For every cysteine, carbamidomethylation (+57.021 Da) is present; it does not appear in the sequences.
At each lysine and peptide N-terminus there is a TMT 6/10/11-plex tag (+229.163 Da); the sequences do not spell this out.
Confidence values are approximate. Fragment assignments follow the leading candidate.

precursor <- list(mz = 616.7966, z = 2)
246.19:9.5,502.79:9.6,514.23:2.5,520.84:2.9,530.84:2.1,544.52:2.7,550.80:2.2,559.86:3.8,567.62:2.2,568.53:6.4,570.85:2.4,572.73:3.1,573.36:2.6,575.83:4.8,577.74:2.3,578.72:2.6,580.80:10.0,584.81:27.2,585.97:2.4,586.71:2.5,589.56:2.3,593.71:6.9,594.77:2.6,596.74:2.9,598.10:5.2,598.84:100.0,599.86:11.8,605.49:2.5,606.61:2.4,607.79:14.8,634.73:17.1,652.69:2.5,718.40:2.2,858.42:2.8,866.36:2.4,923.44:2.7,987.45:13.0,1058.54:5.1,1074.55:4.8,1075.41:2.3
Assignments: 246.19 (y2), 605.49 (y5), 607.79 (parent-H2O++), 858.42 (b5), 866.36 (y7), 987.45 (b6), 1058.54 (b7)
Candidate peptides:
#1 HCTTEEAR	0.98
Modifications: only the fixed ones; Theoretical neutral mass: 1231.5818 Da; Explained intensity: 16%; Bonds covered: 5 of 7; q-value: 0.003; Peptide ends: one end was not made by the enzyme

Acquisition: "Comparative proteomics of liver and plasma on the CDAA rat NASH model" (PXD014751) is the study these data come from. Taxon: Rattus norvegicus. Sample conditions: strain: Han Wistar (RjHan:WI); time: 12 weeks on diet; diet: CDAA and CSAA animals mixed in one TMT plex. The peptides result from digestion with trypsin. Fragmentation by CID; spectra measured on Orbitrap Fusion Lumos. Fragment masses are of low resolution, good to about 0.5 m/z.